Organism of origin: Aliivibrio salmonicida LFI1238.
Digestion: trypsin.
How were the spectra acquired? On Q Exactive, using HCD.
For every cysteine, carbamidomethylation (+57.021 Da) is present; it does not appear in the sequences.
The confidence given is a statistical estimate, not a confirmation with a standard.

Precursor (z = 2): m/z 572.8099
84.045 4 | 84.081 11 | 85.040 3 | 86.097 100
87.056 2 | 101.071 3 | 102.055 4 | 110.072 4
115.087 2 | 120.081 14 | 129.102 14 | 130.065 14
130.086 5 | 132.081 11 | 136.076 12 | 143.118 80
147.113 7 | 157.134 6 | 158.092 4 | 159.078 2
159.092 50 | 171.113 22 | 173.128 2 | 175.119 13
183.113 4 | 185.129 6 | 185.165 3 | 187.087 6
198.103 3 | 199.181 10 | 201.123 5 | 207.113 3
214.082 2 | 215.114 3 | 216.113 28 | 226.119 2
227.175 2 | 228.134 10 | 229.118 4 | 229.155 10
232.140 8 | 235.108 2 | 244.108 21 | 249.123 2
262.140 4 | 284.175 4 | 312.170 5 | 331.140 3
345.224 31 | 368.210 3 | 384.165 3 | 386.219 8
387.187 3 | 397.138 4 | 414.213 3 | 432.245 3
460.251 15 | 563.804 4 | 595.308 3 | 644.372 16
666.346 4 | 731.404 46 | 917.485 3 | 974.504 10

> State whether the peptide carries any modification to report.
No reportable modification.

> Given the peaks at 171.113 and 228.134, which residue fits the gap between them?
The observed gap, 57.021, agrees with the residue mass of glycine (G), 57.021.

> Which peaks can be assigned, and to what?
y1 +R	175.12
y2 +G	232.14
y3 +I	345.22
y4 +D	460.25
y6 +AI	644.37
y7 +S	731.40
y8 +W	917.49
y9 +G	974.50
b2 +GI	171.11
b3 +G	228.13
b4 +W	414.21
y1-NH3	158.09
y2-NH3	215.11
a2	143.12
a4	386.22
prec-H2O^2+	563.80
internal AI-CO	157.13
internal SA	159.08
internal AI	185.13
internal ID-CO	201.12
internal GW-CO	216.11
internal ID	229.12
internal GW	244.11
internal GWS	331.14
internal SAID	387.19
L/I immonium	86.10
W immonium	159.09

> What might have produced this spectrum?
GIGWSAIDIGR, 0.99

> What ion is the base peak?
mz=86.097; ion=L/I immonium; description=the immonium ion of leucine or isoleucine

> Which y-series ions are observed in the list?
y1, y2, y3, y4, y6, y7, y8 and y9.